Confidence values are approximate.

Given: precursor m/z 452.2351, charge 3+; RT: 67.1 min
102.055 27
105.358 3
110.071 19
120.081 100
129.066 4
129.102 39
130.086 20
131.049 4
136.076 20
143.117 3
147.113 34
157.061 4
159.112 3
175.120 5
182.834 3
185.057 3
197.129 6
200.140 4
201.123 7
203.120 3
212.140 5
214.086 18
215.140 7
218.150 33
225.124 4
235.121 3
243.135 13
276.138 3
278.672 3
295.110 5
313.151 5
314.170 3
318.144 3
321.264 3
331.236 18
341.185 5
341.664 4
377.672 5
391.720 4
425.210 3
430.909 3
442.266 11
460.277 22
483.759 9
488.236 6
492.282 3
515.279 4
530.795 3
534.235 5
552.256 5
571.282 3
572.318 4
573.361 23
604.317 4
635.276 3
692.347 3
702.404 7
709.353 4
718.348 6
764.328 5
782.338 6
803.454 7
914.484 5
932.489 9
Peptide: FM[Oxidation]KETELELAK
Confidence: 99%
Runners-up: none
Elemental formula: C60H99N13O20S | Mass error: -1.1 ppm | Taxon: Saccharomyces cerevisiae
Peak assignments: imm. F (120.081), y1-H2O (129.102), y1 (147.113), y2 (218.150), imm. E (102.055), y5 (573.361), y4 (460.277), y1-NH3 (130.086), y3 (331.236), int(EL) (243.135), y4-H2O (442.266), y8 (932.489), int(EL-CO) (215.140), y6 (702.404), y2-NH3 (201.123), y7 (803.454), b6 (782.338), int(KETE) (488.236), b4 (552.256), b2 (295.110), b4-H2O (534.235), b6-H2O (764.328), y8-H2O (914.484), y10-CH4SO++ (572.318), int(EL-H2O) (225.124), y10++ (604.317), y2-H2O (200.140), int(ELA) (314.170), b5-H2O (635.276), int(M[Oxidation]K) (276.138), b5-H2O++ (318.144), y5-NH3++ (278.672), y9++ (530.795)

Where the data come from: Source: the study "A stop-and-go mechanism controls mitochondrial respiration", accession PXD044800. Sample organism: Saccharomyces cerevisiae. Experimental condition: material: mitochondria. The sample was digested using trypsin. Which instrument? Orbitrap Exploris 480.